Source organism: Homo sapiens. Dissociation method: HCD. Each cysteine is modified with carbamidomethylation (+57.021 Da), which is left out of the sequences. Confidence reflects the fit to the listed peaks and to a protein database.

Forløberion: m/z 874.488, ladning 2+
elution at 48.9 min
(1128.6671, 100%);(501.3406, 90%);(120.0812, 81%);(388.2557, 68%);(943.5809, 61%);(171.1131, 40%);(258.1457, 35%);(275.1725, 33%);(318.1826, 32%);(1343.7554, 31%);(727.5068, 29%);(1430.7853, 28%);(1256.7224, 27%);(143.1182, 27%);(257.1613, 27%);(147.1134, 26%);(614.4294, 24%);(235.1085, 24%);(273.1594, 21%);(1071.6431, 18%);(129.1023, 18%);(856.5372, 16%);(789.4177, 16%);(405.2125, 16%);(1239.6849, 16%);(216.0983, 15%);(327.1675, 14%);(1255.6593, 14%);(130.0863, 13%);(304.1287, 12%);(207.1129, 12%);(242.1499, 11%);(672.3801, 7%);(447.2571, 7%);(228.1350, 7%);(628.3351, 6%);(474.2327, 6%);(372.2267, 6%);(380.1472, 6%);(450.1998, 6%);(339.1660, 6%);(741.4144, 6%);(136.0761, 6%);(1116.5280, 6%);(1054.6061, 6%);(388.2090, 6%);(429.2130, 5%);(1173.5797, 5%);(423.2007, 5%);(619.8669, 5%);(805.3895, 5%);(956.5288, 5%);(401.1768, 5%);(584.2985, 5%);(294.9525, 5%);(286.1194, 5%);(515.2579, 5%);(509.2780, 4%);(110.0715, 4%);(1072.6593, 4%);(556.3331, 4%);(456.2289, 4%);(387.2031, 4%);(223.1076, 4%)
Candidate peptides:
- AVFSSQGQSELILLQK (secure)
Elemental formula: C78H130N20O25
Calculated monoisotopic mass: 1746.9516 Da
Explained intensity: 83%
Bond coverage: 14 of 15
Protein: eIF5-mimic protein 1 (BZW2, Q9Y6E2)
Protein's organism: Homo sapiens
Measured neutral mass: 1746.961 Da
Peak annotations:
1128.67 → y(10)
501.34 → y(4)
120.08 → F immonium
388.26 → y(3)
943.58 → y(8)
171.11 → b(2)
258.15 → y(2)-NH3
275.17 → y(2)
318.18 → b(3)
1343.76 → y(12)
727.51 → y(6)
1430.79 → y(13)
1256.72 → y(11)
143.12 → a(2)
257.16 → y(2)-H2O
147.11 → y(1)
614.43 → y(5)
235.11 → internal FS
1071.64 → y(9)
129.10 → y(1)-H2O
856.54 → y(7)
405.21 → b(4)
1239.68 → y(11)-NH3
216.10 → internal SQ
130.09 → y(1)-NH3
207.11 → internal FS-CO
242.15 → internal LQ
672.38 → y(12)(2+)
474.23 → b(5)-H2O
450.20 → internal FSSQ
1116.53 → b(11)-H2O
1054.61 → y(9)-NH3
619.87 → y(11)-H2O(2+)
805.39 → b(8)
401.18 → internal SQGQ
387.20 → b(4)-H2O